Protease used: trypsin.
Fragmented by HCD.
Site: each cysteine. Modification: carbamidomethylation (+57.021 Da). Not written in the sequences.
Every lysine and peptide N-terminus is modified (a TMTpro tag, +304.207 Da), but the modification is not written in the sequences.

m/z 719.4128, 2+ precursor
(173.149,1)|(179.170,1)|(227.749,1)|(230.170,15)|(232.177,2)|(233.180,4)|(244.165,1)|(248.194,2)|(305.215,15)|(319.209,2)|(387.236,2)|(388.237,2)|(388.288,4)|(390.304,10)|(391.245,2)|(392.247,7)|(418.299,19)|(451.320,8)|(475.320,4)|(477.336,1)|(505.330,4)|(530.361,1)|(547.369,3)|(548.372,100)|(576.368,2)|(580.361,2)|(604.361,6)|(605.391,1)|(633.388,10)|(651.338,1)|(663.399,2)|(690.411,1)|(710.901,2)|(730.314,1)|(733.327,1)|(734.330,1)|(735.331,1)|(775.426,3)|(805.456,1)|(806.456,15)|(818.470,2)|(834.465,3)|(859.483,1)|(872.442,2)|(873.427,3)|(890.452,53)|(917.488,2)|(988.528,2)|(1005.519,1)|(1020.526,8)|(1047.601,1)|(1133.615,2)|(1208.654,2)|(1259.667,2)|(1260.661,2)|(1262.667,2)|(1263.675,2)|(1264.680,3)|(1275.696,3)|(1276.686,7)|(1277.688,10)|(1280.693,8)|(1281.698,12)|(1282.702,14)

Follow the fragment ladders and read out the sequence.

With m/z 719.4128 and charge 2+, the precursor has a neutral mass of 1436.811 Da.

y ladder from the C-terminus, baseline water + proton = 19.018:
y1 451.320: +432.302 = K(+304.21)
y2 548.372: +97.052 = P
y3 663.399: +115.027 = D
y5 834.465: +171.066 = a gap that fits G + N (order open)
y? 1020.526: +186.061 = a gap that fits W, or A + D, or E + G (order open)
Intact peptide (MH+) less the final y ion: 417.29 = L/I with the terminal +304.21

b ladder as read from the N-terminus, with a proton (1.007) as the base:
b1 418.299: +417.292 = L/I with the terminal +304.21
b2 475.320: +57.021 = G
b3 604.361: +129.041 = E
b5 775.426: +171.065 = a gap that fits G + N (order open)
b6 890.452: +115.026 = D
From the final b ion to the full peptide (MH+, water subtracted): 529.36 = a gap that fits K(+304.21) + P (order open)

So far the sequence reads LGE<171.065>DPK, with masses in place of the unread parts. Any L could be I.

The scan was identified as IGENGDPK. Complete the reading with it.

171.065: NG, 171.064 by calculation
Whole peptide: calculated 1436.812 Da, measured 1436.811.

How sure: near certain
Peak assignments:
* 451.320 = y1
* 548.372 = y2
* 663.399 = y3
* 834.465 = y5
* 1020.526 = y7
* 418.299 = b1
* 475.320 = b2
* 604.361 = b3
* 775.426 = b5
* 890.452 = b6
* 530.361 = y2-H2O
* 872.442 = b6-H2O
* 873.427 = b6-NH3
* 390.304 = a1
* 576.368 = a3
* 710.901 = prec-NH3 2+
* 305.215 = whole tag